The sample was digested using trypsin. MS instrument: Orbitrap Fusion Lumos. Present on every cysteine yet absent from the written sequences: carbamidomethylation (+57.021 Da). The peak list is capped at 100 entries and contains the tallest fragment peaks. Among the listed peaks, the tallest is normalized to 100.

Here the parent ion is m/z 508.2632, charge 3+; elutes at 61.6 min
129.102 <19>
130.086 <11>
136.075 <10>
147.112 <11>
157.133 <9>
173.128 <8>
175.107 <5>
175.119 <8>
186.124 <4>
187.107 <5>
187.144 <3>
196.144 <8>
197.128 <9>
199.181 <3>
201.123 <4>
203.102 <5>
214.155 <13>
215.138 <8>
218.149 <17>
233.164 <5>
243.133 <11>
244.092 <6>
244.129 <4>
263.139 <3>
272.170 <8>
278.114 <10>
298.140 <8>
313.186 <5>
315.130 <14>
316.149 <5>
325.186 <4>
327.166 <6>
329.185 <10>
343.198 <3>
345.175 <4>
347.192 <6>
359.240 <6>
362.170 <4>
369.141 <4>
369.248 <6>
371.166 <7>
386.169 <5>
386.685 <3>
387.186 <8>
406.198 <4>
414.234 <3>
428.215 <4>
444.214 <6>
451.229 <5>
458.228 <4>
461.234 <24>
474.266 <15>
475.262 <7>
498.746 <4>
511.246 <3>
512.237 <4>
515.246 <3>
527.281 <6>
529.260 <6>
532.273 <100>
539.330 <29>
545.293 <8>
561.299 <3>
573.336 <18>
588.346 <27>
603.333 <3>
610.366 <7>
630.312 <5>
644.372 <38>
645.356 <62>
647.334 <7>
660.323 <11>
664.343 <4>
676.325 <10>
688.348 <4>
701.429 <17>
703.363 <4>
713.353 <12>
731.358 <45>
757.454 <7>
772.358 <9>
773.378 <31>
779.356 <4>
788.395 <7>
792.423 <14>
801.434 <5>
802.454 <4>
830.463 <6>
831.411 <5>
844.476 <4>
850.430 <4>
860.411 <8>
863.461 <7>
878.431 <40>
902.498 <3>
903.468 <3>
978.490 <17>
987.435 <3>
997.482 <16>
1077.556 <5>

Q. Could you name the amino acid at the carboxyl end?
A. Lysine (K)

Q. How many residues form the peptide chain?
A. Residues: 14.

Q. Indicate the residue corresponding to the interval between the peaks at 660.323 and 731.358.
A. Observed difference: 71.035. Matching residue: alanine (A). Residue mass: 71.037.

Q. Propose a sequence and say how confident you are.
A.
#1 TTDKVDAFLANEAK: firm

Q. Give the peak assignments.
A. 532.27 (y5) | 645.36 (y6) | 731.36 (b7) | 878.43 (b8) | 461.23 (y4) | 129.10 (y1-H2O) | 978.49 (y9) | 218.15 (y2) | 315.13 (int ANE) | 792.42 (y7) | 713.35 (b7-H2O) | 660.32 (b6) | 147.11 (y1) | 130.09 (y1-NH3) | 329.19 (y3-H2O) | 545.29 (b5) | 860.41 (b8-H2O) | 863.46 (y8) | 347.19 (y3) | 327.17 (int TDK-H2O) | 444.21 (y4-NH3) | 527.28 (b5-H2O) | 244.09 (int NE) | 1077.56 (y10) | 386.17 (int ANEA) | 203.10 (b2) | 175.11 (a2) | 201.12 (y2-NH3) | 428.22 (b4-H2O) | 244.13 (int DK) | 703.36 (a7) | 850.43 (a8) | 458.23 (int DKVD) | 345.18 (int TDK) | 414.23 (int KVDA) | 603.33 (y11^2+) | 343.20 (int DKV) | 515.25 (y5-NH3)
Apparently also in the isolation window: GDSLAVDIAR (2+), giving 175.12 (y1) | 359.24 (y3) | 474.27 (y4) | 573.34 (y5) | 644.37 (y6) | 757.45 (y7)